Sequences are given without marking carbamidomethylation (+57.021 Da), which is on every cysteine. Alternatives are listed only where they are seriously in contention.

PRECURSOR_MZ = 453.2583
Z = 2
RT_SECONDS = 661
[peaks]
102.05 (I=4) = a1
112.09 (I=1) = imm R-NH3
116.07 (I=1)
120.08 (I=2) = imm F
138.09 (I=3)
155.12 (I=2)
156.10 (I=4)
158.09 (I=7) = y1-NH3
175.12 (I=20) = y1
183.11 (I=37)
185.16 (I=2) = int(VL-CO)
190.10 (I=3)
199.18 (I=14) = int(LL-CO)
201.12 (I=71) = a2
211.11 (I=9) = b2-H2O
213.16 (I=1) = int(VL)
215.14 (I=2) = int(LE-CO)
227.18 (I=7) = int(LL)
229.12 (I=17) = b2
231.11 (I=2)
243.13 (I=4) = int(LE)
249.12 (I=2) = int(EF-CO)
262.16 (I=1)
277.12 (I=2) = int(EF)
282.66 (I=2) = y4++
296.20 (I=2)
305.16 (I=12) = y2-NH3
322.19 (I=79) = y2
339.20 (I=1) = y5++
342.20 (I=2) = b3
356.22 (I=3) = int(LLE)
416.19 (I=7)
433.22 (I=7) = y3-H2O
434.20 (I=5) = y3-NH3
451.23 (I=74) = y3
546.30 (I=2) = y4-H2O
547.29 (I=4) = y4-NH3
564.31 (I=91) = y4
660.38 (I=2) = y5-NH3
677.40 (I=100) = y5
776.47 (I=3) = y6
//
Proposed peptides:
  EVLLEFR, very high
Formula: C42H68N10O12
Calculated mass: 904.5018 Da
Share of listed intensity explained: 90%
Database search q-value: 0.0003
Measured neutral mass: 904.502 Da
Residues whose order the peaks leave open: none

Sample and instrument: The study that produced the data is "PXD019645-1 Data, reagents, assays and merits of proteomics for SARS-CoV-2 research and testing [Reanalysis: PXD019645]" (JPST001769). Proteins were digested with trypsin. The mass spectrometer was Orbitrap Fusion Lumos.